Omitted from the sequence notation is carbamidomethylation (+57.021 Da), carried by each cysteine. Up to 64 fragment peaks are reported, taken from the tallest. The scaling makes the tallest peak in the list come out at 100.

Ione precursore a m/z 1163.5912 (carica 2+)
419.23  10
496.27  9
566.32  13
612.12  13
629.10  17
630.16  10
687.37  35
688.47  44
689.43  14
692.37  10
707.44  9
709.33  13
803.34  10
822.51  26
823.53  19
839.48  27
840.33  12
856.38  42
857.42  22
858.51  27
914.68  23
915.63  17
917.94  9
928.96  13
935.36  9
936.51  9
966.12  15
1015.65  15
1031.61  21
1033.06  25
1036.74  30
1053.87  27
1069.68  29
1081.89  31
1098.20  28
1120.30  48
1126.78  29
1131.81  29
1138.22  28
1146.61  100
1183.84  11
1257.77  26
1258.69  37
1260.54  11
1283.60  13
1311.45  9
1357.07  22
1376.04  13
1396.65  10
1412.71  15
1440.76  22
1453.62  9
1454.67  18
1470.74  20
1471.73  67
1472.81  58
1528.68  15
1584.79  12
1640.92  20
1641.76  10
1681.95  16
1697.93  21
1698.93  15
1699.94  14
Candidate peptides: {"SLNSNININVNNN(deam)NIGQQQVK": "tentative", "SLNSNININVNN(deam)NNIGQQQVK": "speculative", "SLNSNININVNNNN(deam)IGQQQVK": "speculative"}
Positional isomers that this scan does not fully resolve.
Observed mass: 2325.168 Da
Ions assigned under the best match:
m/z 687.37: y6
m/z 839.48: b8-NH3
m/z 840.33: b8-NH3 M+1
m/z 856.38: b8
m/z 857.42: b8 M+1
m/z 914.68: y8
m/z 915.63: y8 M+1
m/z 1069.68: b10
m/z 1120.30: y20^2
m/z 1183.84: b11
m/z 1257.77: y11
m/z 1412.71: b13
m/z 1470.74: y13
m/z 1697.93: y15
m/z 1698.93: y15 M+1

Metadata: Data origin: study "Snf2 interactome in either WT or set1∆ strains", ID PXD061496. The sample under study is from Saccharomyces cerevisiae. Sample conditions: material: Snf2-GFP affinity purification; extract: GFP nanobody pull-down, in-gel trypsin digest. Digestion: trypsin. The mass spectrometer was Orbitrap Fusion. Fragment masses are of low resolution, good to about 0.5 m/z.